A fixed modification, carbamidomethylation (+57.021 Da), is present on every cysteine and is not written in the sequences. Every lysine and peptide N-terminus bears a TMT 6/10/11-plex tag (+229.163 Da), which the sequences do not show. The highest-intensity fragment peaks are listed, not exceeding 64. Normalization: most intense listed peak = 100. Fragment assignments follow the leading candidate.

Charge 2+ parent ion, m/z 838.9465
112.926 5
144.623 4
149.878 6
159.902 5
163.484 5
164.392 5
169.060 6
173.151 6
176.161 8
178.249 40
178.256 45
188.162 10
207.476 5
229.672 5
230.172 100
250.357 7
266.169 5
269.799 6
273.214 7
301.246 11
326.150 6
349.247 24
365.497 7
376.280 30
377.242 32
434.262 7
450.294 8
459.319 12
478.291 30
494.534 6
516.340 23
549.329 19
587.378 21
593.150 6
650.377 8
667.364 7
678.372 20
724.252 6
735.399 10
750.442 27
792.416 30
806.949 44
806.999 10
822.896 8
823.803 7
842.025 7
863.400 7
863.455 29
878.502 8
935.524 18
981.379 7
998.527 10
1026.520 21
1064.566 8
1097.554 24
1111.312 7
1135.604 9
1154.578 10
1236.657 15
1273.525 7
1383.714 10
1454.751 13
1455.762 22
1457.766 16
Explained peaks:
230.172 intact tag
806.949 parent-CH4SO 2+
377.242 b1
376.280 y1
478.291 b2
792.416 b6
863.455 b7
750.442 y5-CH4SO
1097.554 b9
349.247 a1
516.340 y3-CH4SO
1026.520 b8
587.378 y4-CH4SO
678.372 b4
549.329 b3
935.524 y8-CH4SO
1236.657 y11-CH4SO
459.319 y2-CH4SO
735.399 b5
998.527 a8
1154.578 b10
1135.604 y10-CH4SO
450.294 a2
1064.566 y9-CH4SO
650.377 a4
878.502 y7-CH4SO
Peptide matches:
1. FTAEGGAYAGM[Oxidation]K | 99%
Backbone bonds with an ion: 11 of 11
Source protein: Isoleucine--tRNA ligase (ileS, B8FT35)
Organism: Desulfitobacterium hafniense
Order not shown by the fragments: none

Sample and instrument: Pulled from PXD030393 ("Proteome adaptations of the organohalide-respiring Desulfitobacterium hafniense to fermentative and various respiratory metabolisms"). Species of origin: Desulfitobacterium hafniense DCB-2. The sample: strain: DCB-2; material: cells; extract: OFF-Gel peptide fraction; fraction: 05. The enzyme used for digestion was trypsin. For these measurements the instrument was Orbitrap Fusion Lumos and fragmentation was done by HCD.